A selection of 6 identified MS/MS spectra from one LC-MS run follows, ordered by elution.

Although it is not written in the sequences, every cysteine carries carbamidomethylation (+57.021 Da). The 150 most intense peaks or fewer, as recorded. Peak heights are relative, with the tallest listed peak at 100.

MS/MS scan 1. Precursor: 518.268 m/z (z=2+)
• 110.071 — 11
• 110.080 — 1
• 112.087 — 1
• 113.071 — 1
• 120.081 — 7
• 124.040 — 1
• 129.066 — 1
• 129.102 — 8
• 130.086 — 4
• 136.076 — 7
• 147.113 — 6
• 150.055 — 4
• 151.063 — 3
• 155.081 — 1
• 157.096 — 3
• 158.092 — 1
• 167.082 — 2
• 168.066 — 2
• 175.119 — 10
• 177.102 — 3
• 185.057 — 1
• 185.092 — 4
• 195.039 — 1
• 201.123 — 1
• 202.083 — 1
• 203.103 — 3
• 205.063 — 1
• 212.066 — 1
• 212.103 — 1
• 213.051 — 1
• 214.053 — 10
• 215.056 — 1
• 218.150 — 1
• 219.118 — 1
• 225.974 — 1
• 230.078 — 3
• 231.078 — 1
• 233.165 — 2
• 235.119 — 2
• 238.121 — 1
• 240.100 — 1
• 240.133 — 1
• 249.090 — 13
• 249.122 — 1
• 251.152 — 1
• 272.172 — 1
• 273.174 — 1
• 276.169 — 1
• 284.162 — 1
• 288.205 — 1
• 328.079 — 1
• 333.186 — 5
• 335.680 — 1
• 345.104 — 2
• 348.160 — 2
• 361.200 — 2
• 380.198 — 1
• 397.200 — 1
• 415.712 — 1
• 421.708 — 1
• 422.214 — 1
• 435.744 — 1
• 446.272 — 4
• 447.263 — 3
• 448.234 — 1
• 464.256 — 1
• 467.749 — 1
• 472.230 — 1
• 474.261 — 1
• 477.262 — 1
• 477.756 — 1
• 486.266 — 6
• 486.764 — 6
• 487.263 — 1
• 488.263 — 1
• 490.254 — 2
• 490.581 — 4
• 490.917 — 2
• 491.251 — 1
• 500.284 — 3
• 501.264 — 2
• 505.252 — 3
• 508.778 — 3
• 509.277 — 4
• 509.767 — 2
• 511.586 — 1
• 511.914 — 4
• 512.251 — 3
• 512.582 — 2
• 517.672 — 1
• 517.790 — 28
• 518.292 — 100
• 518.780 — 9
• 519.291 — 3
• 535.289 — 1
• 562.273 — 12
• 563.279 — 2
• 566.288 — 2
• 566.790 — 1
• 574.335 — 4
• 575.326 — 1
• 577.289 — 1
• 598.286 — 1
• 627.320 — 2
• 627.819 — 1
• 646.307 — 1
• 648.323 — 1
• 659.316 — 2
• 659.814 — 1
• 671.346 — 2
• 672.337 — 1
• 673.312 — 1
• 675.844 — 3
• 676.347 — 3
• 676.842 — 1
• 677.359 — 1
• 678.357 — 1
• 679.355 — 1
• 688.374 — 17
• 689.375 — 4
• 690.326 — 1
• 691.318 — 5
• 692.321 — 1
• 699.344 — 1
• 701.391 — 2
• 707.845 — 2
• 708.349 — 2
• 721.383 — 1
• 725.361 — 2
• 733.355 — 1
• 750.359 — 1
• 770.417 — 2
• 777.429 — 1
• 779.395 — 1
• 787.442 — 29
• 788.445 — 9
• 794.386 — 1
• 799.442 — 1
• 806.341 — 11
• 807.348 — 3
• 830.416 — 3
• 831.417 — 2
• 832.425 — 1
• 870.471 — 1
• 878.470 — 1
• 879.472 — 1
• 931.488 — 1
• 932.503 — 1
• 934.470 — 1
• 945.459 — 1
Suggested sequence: TM[Oxidation]VNQLGTR, secure, 99%
Formula: C41H74N14O15S; Explained intensity: 24%; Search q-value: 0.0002
Interpreted peaks:
112.087	immonium R-NH3
158.092	y1-NH3
175.119	y1
185.092	b2-CH4SO
231.078	b2-H2O
249.090	b2
276.169	y2
284.162	b3-CH4SO
333.186	y3
348.160	b3
446.272	y4
486.266	precursor-CH4SO^2
486.764	precursor-CH4SO^2 iso1
487.263	precursor-CH4SO^2 iso2
574.335	y5
671.346	y6-NH3
688.374	y6
689.375	y6 iso1
770.417	y7-NH3
787.442	y7
788.445	y7 iso1
934.470	y8

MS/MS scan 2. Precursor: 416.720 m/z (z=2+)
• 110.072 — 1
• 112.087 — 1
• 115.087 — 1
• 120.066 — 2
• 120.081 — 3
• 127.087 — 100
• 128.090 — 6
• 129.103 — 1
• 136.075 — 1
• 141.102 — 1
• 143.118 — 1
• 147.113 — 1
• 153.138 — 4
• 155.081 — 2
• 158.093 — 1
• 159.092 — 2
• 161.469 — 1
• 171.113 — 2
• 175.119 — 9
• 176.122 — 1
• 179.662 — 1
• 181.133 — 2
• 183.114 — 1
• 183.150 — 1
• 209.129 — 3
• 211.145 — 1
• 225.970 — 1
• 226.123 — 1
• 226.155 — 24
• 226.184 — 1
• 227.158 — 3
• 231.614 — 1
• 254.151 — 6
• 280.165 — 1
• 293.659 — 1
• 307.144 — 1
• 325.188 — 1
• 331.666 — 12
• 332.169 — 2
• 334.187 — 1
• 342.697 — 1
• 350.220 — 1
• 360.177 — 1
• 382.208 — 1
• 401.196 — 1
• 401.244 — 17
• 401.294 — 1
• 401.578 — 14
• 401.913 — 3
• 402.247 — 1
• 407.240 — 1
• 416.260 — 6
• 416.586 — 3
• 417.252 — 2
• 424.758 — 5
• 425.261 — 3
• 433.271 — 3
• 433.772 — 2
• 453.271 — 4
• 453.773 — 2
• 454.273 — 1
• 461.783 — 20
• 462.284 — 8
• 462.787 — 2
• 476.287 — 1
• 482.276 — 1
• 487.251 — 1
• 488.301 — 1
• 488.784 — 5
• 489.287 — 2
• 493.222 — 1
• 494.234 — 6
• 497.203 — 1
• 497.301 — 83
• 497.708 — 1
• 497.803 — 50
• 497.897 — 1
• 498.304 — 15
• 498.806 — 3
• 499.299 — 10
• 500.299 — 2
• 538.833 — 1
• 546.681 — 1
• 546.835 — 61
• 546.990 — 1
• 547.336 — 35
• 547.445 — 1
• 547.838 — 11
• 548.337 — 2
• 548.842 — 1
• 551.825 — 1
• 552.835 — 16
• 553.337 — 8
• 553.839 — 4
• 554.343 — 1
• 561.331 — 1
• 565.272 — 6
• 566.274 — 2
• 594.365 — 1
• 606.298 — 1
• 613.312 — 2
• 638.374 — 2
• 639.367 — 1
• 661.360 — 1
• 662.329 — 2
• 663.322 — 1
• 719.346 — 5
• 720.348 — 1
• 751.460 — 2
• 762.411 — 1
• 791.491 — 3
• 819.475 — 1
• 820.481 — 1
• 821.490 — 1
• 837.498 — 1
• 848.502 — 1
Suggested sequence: LGPAGFDR, probable, 90%
Formula: C37H57N11O11; Explained intensity: 8%; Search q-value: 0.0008
Interpreted peaks:
112.087	immonium R-NH3
120.081	immonium F
143.118	a2
158.093	y1-NH3
171.113	b2
175.119	y1
176.122	y1 iso1
331.666	y6^2
332.169	y6^2 iso1
360.177	y7^2
494.234	y4
565.272	y5
566.274	y5 iso1
662.329	y6
719.346	y7
720.348	y7 iso1

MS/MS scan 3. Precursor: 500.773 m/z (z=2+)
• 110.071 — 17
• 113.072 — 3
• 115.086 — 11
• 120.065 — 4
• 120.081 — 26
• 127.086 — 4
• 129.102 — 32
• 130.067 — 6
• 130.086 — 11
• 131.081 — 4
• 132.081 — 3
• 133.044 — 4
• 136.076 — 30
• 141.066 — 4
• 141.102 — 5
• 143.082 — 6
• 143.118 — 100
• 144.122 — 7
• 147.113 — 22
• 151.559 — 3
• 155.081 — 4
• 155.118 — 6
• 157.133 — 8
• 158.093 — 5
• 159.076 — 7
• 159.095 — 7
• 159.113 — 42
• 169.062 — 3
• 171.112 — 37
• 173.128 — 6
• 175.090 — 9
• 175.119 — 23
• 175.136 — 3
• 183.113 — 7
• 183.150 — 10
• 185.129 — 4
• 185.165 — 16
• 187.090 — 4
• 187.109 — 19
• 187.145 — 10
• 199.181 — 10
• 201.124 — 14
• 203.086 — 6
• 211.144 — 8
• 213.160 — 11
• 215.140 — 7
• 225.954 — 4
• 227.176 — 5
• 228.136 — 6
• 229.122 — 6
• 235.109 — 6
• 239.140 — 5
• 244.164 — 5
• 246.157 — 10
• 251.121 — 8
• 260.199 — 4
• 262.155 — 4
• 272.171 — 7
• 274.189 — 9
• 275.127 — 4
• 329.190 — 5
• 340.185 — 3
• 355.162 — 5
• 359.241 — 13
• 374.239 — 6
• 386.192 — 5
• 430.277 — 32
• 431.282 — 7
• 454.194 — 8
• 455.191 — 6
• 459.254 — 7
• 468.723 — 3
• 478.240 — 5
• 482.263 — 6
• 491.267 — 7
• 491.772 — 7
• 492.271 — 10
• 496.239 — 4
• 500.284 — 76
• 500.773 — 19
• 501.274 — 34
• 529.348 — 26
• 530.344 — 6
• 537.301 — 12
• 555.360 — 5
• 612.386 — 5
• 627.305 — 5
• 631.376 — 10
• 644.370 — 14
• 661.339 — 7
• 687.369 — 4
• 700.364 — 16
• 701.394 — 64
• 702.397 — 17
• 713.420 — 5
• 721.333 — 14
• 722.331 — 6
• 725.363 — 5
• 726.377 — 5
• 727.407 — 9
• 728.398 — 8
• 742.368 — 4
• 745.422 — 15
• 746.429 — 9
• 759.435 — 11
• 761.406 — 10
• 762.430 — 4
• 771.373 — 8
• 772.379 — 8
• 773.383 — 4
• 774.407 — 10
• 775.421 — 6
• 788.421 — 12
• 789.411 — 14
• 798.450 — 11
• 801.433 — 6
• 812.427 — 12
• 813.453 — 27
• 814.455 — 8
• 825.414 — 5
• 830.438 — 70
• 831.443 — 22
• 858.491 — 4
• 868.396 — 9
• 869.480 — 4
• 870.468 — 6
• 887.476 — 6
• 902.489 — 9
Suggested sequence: GLEGDVAIAR, secure, 99%
Formula: C42H73N13O15; Explained intensity: 33%; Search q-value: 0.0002
Interpreted peaks:
143.118	a2
144.122	a2 iso1
158.093	y1-NH3
171.112	b2
175.119	y1
246.157	y2
359.241	y3
430.277	y4
431.282	y4 iso1
454.194	b5-H2O
500.773	precursor^2
529.348	y5
644.370	y6
701.394	y7
702.397	y7 iso1
812.427	y8-H2O
830.438	y8
831.443	y8 iso1

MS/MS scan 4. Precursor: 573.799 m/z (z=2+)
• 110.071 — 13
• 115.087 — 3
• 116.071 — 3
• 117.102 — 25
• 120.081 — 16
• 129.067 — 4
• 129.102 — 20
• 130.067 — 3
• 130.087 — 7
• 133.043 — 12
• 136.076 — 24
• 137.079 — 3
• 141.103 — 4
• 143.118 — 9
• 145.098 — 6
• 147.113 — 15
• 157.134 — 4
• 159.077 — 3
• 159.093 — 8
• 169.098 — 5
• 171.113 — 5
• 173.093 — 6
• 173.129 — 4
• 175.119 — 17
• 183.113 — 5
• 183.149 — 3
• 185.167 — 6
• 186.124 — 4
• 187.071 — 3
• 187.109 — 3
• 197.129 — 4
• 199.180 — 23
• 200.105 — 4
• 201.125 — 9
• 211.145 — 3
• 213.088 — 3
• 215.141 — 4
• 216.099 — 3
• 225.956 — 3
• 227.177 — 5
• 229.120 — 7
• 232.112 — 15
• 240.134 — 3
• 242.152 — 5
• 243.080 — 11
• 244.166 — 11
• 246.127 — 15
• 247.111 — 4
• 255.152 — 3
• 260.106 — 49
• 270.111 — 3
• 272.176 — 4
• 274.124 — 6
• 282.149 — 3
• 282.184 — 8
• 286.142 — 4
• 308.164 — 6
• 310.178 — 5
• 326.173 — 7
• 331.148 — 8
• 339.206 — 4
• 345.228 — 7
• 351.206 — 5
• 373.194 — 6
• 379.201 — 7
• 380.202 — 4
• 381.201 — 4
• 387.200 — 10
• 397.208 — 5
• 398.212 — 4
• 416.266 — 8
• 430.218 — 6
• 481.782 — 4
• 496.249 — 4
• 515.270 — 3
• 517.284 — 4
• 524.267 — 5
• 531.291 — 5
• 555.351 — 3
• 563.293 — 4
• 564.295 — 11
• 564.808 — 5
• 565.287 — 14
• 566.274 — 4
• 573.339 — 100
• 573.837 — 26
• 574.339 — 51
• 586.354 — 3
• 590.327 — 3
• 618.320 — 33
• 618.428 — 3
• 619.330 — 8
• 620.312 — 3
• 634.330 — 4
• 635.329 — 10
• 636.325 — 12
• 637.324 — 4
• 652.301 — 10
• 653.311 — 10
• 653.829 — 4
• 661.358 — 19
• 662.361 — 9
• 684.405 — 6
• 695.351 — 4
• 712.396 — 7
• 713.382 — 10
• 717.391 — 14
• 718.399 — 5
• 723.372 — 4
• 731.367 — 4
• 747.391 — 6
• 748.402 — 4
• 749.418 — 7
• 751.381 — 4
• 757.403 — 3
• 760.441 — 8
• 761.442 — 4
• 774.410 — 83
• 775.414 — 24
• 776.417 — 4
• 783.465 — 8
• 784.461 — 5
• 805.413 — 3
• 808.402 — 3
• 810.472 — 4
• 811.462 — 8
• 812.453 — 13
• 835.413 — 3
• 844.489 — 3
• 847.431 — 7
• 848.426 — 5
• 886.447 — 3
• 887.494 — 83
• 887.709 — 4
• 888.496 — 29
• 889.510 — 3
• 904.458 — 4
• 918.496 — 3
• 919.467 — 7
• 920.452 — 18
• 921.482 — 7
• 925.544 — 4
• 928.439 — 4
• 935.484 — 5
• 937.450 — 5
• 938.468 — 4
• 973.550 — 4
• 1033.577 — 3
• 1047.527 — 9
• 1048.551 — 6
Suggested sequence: VCLGVSDLQR, secure, 99%
Formula: C47H83N15O16S; Explained intensity: 31%; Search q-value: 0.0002
Interpreted peaks:
133.043	immonium C(cam)
175.119	y1
232.112	a2
260.106	b2
373.194	b3
379.201	y7-NH3^2
416.266	y3
430.218	b4
524.267	y9^2
531.291	y4
565.287	precursor-NH3^2
618.320	y5
717.391	y6
718.399	y6 iso1
774.410	y7
775.414	y7 iso1
776.417	y7 iso2
887.494	y8
888.496	y8 iso1
1047.527	y9

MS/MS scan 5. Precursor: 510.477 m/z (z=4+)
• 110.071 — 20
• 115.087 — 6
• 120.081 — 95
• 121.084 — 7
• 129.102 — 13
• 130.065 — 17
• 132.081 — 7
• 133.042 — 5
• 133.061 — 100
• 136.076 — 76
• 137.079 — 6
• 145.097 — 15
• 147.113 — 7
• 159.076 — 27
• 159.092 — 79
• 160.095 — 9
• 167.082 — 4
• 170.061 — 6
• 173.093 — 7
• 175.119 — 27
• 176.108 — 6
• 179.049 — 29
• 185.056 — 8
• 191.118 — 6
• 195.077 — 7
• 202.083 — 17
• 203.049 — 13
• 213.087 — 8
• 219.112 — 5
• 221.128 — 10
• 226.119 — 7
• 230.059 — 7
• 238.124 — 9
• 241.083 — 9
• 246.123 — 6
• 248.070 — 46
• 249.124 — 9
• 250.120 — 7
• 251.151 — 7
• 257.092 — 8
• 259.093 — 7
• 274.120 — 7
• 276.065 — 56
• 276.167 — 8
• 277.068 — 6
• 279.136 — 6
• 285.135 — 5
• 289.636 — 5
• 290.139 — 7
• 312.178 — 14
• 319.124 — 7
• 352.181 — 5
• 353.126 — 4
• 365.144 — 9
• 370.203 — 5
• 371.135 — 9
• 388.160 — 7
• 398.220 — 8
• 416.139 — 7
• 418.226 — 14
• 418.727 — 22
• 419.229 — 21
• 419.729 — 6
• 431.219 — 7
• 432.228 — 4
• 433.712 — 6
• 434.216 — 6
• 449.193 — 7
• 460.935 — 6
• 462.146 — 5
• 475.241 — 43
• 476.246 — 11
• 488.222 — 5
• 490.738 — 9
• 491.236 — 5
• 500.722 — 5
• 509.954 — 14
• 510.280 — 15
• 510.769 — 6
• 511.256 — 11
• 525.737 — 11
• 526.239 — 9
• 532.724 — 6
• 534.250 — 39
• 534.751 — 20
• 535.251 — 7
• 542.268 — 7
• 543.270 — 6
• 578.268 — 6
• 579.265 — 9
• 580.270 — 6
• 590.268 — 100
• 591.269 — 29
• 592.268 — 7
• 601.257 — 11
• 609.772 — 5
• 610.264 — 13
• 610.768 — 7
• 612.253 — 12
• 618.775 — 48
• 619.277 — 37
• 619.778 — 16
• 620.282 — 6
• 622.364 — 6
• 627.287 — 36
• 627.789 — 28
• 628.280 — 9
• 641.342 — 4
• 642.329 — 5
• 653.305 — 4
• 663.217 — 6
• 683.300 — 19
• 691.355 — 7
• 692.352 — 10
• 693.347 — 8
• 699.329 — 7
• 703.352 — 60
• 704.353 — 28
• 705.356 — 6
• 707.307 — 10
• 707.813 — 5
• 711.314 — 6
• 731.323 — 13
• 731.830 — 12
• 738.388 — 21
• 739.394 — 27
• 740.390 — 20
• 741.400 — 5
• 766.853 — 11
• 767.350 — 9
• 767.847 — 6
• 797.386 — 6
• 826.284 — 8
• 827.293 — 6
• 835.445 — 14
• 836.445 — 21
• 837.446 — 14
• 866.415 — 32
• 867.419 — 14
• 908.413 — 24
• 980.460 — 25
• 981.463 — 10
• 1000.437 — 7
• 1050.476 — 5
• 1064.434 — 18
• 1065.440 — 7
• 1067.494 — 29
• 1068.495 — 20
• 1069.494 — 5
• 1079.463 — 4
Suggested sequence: EEFTAFLHPEEYDHM[Oxidation]K, probable, 90%
Formula: C92H127N21O30S; Explained intensity: 16%; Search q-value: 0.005; Source protein: Calumenin b (calub, A0A2U9BW86); Protein positions: 174-189
Interpreted peaks:
110.071	immonium H
120.081	immonium F
121.084	immonium F iso1
129.102	y1-H2O
136.076	immonium Y
137.079	immonium Y iso1
147.113	y1
241.083	b2-H2O
259.093	b2
500.722	y8-CH4SO^2
532.724	y8^2
601.257	y9^2
699.329	y11-CH4SO^2
707.307	b6-H2O
731.323	y11^2
731.830	y11^2 iso1
766.853	y12^2
767.350	y12^2 iso1
767.847	y12^2 iso2
1000.437	y8-CH4SO
1064.434	y8
1065.440	y8 iso1

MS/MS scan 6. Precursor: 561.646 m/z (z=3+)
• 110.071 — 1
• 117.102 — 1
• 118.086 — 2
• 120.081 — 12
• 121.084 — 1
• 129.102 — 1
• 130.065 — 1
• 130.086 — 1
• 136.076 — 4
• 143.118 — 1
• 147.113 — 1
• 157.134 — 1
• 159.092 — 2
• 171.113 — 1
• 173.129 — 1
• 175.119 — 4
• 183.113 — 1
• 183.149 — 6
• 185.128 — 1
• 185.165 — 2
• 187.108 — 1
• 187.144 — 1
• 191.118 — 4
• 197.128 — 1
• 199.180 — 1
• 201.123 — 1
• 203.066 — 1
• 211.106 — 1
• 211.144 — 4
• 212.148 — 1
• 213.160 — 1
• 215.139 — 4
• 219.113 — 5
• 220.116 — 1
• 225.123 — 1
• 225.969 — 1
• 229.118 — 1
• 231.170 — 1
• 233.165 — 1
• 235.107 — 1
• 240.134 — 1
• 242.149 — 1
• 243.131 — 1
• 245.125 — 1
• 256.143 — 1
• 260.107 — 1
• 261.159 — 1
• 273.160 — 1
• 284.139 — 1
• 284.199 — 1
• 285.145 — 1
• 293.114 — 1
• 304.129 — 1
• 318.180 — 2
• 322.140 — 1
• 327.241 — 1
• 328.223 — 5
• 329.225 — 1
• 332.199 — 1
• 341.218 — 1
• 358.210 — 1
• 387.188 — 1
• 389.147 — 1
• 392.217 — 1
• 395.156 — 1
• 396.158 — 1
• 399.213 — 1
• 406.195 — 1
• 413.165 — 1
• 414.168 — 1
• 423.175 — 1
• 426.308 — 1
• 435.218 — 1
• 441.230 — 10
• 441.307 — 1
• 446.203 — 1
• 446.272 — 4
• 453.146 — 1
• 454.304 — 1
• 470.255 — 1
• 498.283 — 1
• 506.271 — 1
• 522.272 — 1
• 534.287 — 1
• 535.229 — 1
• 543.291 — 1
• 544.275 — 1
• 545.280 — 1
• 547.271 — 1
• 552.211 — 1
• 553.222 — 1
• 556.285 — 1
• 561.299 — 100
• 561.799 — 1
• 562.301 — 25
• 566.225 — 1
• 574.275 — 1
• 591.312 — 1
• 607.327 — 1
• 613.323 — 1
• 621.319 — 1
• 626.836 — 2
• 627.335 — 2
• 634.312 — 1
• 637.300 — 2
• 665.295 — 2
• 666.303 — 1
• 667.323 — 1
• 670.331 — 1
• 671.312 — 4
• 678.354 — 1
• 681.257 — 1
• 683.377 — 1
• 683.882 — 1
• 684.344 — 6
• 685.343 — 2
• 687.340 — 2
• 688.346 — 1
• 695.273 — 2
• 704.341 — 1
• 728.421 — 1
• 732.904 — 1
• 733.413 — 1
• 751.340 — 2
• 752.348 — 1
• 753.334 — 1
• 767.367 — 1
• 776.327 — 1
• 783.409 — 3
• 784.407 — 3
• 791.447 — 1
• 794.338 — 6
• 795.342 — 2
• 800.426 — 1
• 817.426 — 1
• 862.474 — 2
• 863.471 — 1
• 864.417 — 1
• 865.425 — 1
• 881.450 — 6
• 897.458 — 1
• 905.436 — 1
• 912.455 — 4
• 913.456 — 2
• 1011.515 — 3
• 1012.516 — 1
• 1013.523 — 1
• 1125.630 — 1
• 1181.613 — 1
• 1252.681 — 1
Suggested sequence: FAVLAGLVEVGEVSHR, secure, 99%
Formula: C76H123N21O22; Explained intensity: 19%; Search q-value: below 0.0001
Interpreted peaks:
110.071	immonium H
120.081	immonium F
121.084	immonium F iso1
175.119	y1
191.118	a2
219.113	b2
220.116	b2 iso1
242.149	int LAG
284.199	int AVL
318.180	b3
341.218	int VLAG
399.213	y3
498.283	y4
506.271	y9^2
591.312	y11^2
626.836	y12^2
667.323	y6-NH3
683.377	y13^2
683.882	y13^2 iso1
684.344	y6
685.343	y6 iso1
732.904	y14^2
733.413	y14^2 iso1
783.409	y7
912.455	y8
913.456	y8 iso1
1011.515	y9
1012.516	y9 iso1
1013.523	y9 iso2
1181.613	y11
1252.681	y12

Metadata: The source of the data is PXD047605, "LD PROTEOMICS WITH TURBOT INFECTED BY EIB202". The sample comes from Scophthalmus maximus. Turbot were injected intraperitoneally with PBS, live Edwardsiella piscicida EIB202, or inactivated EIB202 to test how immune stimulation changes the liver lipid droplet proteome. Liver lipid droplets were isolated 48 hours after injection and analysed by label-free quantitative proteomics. Recorded for this sample: material: liver lipid droplets; time: 48 hours post-injection; treatment: PBS injection (control). Proteolytic enzyme: trypsin. The instrument in this experiment was Q Exactive HF; ions were fragmented by HCD.